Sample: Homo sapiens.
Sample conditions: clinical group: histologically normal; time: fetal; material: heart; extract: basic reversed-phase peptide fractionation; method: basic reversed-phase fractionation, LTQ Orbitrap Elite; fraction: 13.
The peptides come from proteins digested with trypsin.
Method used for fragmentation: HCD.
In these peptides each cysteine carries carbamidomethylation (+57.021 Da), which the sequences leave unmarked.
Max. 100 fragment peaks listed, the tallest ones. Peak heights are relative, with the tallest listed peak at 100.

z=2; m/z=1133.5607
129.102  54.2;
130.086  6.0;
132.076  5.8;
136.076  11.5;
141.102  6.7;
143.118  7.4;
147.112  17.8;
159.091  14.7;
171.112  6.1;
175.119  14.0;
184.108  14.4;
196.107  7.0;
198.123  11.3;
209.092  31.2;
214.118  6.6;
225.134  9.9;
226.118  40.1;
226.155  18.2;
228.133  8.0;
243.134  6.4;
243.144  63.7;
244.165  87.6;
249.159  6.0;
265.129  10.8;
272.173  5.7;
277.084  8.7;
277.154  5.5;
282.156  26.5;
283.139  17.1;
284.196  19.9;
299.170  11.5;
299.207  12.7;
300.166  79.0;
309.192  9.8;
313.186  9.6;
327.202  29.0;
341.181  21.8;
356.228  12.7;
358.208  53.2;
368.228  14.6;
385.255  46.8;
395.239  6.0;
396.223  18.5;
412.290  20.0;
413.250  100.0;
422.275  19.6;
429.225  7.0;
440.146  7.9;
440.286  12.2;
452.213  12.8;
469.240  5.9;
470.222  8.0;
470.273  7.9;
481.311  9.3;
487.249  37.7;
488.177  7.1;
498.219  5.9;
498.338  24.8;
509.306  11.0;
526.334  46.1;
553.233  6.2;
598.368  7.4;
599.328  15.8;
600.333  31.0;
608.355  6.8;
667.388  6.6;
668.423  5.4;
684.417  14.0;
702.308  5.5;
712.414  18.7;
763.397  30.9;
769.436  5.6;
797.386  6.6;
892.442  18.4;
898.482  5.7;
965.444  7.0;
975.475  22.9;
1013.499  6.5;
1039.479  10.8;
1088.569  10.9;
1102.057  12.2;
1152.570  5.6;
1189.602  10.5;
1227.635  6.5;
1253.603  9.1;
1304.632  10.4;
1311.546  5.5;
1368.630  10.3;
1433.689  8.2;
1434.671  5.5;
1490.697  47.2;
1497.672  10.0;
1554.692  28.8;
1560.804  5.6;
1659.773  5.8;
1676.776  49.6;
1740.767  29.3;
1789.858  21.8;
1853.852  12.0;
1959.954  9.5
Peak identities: 147.112 is y1 +K, 244.165 is y2 +P, 358.208 is y3 +N, 487.249 is y4 +E, 600.333 is y5 +L, 763.397 is y6 +Y, 892.442 is y7 +E, 1039.479 is y8 +M(ox), 1253.603 is y10 +TL, 1368.630 is y11 +D, 1497.672 is y12 +E, 1554.692 is y13 +G, 1740.767 is y14 +W, 1853.852 is y15 +I, 243.144 is b2 +NK, 300.166 is b3 +G, 413.250 is b4 +I, 526.334 is b5 +I, 712.414 is b6 +W, 769.436 is b7 +G, 898.482 is b8 +E, 1013.499 is b9 +D, 1227.635 is b11 +TL, 129.102 is y1-H2O, 130.086 is y1-NH3, 226.155 is y2-H2O, 341.181 is y3-NH3, 469.240 is y4-H2O, 470.222 is y4-NH3, 975.475 is y8-CH4SO, 1189.602 is y10-CH4SO, 1304.632 is y11-CH4SO, 1490.697 is y13-CH4SO, 1676.776 is y14-CH4SO, 1789.858 is y15-CH4SO, 1959.954 is y17-CH4SO, 225.134 is b2-H2O, 226.118 is b2-NH3, 282.156 is b3-H2O, 283.139 is b3-NH3, 395.239 is b4-H2O, 396.223 is b4-NH3, 509.306 is b5-NH3, 272.173 is a3, 385.255 is a4, 498.338 is a5, 684.417 is a6, 143.118 is int GI-CO, 171.112 is int GI, 243.134 is int LE, 249.159 is int YL-CO, 277.084 is int M(ox)E, 277.154 is int YL, 284.196 is int GII, 299.207 is int KGI, 412.290 is int KGII, 440.146 is int M(ox)EY, 470.273 is int GIIW, 488.177 is int WGED, 553.233 is int LM(ox)EY, 136.076 is imm(Y), 159.091 is imm(W)
Assignment: NKGIIWGEDTLM(ox)EYLENPK - confident
Modifications: oxidation on M12 | Calculated mass: 2265.0987 Da | Precursor mass error: +3.6 ppm | Protein: Cytochrome c (CYCS, P99999) | Protein positions: 55-73 | Measured neutral mass: 2265.107 Da